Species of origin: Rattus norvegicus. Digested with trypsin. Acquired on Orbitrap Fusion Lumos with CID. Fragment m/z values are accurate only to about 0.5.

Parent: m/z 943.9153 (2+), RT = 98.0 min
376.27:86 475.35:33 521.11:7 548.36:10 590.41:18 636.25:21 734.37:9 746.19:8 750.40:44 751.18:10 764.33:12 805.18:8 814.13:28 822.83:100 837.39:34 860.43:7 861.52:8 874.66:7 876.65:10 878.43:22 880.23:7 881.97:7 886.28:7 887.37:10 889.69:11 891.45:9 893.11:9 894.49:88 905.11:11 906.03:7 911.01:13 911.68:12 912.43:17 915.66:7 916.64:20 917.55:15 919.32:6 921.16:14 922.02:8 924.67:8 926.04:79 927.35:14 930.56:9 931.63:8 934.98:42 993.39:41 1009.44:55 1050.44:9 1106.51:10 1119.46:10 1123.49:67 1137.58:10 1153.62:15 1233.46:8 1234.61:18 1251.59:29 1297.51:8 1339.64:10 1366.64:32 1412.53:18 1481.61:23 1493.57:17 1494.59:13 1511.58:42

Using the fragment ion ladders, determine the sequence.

The neutral mass calculated from the precursor m/z 943.9153 and charge 2+ is 1885.816 Da.

Reading from the C-terminal end, the y series starts at water plus a proton (19.018):
y1 376.27: +357.25 = K(+229.16)
y2 475.35: +99.08 = V
y3 590.41: +115.06 = D
y4 750.40: +159.99 = C(+57.02)
y5 837.39: +86.99 = S
y6 894.49: +57.10 = G
y7 1009.44: +114.95 = D
y8 1123.49: +114.05 = N
y9 1251.59: +128.10 = Q
y10 1366.64: +115.05 = D
y11 1481.61: +114.97 = D
MH+ exceeds the last y ion by 405.21, corresponding to a gap that this step does not resolve

b series, read from the N-terminus, starting from a proton (1.007):
b ion 521.11: +520.10 = a gap that could be K(+229.16) + Y
b ion 636.25: +115.14 = D
b ion 764.33: +128.08 = Q
b ion 878.43: +114.10 = N
b ion 993.39: +114.96 = D
b ion 1050.44: +57.05 = G
b ion 1137.58: +87.14 = S
b ion 1297.51: +159.93 = C(+57.02)
b ion 1412.53: +115.02 = D
b ion 1511.58: +99.05 = V
What is left from the last b ion to MH+ less water: 357.23 = K(+229.16)

So far the sequence reads [405.21 Da]DDQNDGSC(+57.02)DVK(+229.16), with masses in place of the unread parts.

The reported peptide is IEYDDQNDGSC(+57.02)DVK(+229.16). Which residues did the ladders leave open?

405.21 = IEY (calculated 405.190)
Whole peptide: calculated 1885.820 Da, measured 1885.816.

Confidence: almost certain
Fragment assignments: y1 = 376.27, y2 = 475.35, b4 = 521.11, y3 = 590.41, b5 = 636.25, y4 = 750.40, b6 = 764.33, y12^2 = 822.83, y5 = 837.39, b7-18 = 860.43, b7 = 878.43, y13^2 = 887.37, y6 = 894.49, parent-18^2 = 934.98, b8 = 993.39, y7 = 1009.44, b9 = 1050.44, y8-17 = 1106.51, b10-18 = 1119.46, y8 = 1123.49, b10 = 1137.58, y9-17 = 1234.61, y9 = 1251.59, b11 = 1297.51, y10 = 1366.64, b12 = 1412.53, y11 = 1481.61, b13-18 = 1493.57, b13-18 M+1 = 1494.59, b13 = 1511.58